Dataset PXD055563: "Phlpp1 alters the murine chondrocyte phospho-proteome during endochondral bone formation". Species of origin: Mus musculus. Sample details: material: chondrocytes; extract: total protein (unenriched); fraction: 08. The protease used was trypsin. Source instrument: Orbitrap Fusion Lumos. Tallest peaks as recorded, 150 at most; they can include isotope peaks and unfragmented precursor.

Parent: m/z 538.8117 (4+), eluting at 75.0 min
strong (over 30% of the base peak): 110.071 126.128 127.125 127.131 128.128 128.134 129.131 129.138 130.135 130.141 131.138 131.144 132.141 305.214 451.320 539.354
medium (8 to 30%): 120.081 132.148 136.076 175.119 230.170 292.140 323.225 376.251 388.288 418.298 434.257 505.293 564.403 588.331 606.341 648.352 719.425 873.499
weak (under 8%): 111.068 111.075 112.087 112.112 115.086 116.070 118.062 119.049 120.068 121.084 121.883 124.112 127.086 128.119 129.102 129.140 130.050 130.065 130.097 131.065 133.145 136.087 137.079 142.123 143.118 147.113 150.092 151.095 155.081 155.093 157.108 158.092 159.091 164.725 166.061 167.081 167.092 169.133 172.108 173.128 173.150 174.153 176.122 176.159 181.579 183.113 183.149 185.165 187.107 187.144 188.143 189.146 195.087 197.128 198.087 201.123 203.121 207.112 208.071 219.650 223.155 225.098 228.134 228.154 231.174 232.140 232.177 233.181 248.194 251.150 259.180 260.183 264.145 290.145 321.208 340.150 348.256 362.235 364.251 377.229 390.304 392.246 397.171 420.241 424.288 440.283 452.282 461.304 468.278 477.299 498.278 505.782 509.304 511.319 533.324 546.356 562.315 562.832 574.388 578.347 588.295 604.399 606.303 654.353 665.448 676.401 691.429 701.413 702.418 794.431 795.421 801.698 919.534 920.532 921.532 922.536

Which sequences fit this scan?
1) [TMTpro]-EATIPGHLNSYTIK[TMTpro] (prob. 99%)

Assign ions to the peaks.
{"451.32": "y1 +K[TMTpro]", "564.40": "y2 +I", "665.45": "y3 +T", "434.26": "b1 +[TMTpro]-E", "505.29": "b2 +A", "606.34": "b3 +T", "719.43": "b4 +I", "873.50": "b6 +PG", "505.78": "b7 2+ +H", "562.83": "y7-H2O 2+", "588.33": "b3-H2O", "701.41": "b4-H2O", "654.35": "b10-NH3 2+", "477.30": "a2", "578.35": "a3", "691.43": "a4", "292.14": "int PGH", "606.30": "int PGHLNS", "110.07": "immonium H", "136.08": "immonium Y", "305.21": "cleaved tag", "126.13": "reporter", "127.13": "reporter", "127.13": "reporter", "128.13": "reporter", "128.13": "reporter", "129.13": "reporter", "129.14": "reporter", "129.14": "reporter", "130.14": "reporter", "130.14": "reporter", "131.14": "reporter", "131.14": "reporter", "132.14": "reporter", "132.15": "reporter", "133.15": "reporter", "111.08": "immonium H isotope", "137.08": "immonium Y isotope"}

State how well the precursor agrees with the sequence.
The m/z calculates to 538.8119, so the error is -0.4 ppm.